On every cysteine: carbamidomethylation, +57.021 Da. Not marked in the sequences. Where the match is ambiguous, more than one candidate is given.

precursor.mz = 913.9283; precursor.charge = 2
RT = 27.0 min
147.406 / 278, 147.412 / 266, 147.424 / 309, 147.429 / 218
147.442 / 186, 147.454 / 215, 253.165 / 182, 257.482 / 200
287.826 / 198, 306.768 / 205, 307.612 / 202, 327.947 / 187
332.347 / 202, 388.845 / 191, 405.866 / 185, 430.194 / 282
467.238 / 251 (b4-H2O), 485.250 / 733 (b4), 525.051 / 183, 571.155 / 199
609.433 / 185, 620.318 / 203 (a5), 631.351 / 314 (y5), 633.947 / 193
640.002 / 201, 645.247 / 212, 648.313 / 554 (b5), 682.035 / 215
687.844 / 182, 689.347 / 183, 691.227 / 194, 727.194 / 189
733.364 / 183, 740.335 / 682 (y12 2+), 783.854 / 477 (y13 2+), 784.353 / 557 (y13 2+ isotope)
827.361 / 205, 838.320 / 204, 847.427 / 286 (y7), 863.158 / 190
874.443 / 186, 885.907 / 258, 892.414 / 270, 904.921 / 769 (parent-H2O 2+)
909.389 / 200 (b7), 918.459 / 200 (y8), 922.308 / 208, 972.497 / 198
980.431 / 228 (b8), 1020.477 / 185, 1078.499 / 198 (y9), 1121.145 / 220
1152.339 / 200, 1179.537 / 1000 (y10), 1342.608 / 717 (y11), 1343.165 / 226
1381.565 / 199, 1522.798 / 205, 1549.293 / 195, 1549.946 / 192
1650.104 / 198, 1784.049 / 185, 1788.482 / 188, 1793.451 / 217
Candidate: LFSHYTCATDTQNIR (0.99)
Formula: C78H119N23O26S; Calculated mass: 1825.8417 Da; Precursor error: +0.2 ppm; Matched intensity: 43%; Backbone bonds with an ion: 8 of 14; Observed mass: 1825.842 Da

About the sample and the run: Recorded for this sample: run type: standard. Fragmentation: HCD. The peptides are synthetic standards.